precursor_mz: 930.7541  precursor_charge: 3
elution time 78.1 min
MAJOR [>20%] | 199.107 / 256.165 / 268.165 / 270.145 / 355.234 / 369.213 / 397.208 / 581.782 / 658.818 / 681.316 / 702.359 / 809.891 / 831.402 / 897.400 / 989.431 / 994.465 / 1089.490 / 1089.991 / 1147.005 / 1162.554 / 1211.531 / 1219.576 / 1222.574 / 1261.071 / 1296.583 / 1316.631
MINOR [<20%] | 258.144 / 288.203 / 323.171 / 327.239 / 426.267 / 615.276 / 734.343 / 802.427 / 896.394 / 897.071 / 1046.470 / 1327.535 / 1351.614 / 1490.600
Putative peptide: TPAVEDSIWWEN[+0.9840]NRPMEPEAFDR
Confidence: good
Elemental formula: C123H176N32O41S | Calculated monoisotopic mass: 2789.2391 Da | Mass error: +0.5 ppm | Explained intensity: 42% | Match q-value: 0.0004 | Source protein: Phosphoenolpyruvate carboxykinase (ATP) (pckA, A1B5Z2)
Annotation:
  199.11 b2
  268.17 PAV internal
  270.15 b3
  369.21 b4
  397.21 PAVE internal
  681.32 y11²⁺
  734.34 y6
  896.39 y14²⁺
  897.07 y22³⁺
  897.40 y22³⁺ isotope
  989.43 y15²⁺
  1089.49 y17²⁺
  1089.99 y17²⁺ isotope
  1147.01 y18²⁺
  1211.53 y19²⁺
  1261.07 y20²⁺
  1296.58 y21²⁺

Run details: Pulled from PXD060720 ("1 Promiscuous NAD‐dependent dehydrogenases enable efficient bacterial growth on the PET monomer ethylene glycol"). The biological source of the sample is Paracoccus denitrificans SD1. Sample details: material: cells. enzyme=trypsin. Peptides were fragmented with HCD and the spectra were recorded on Orbitrap Exploris 480.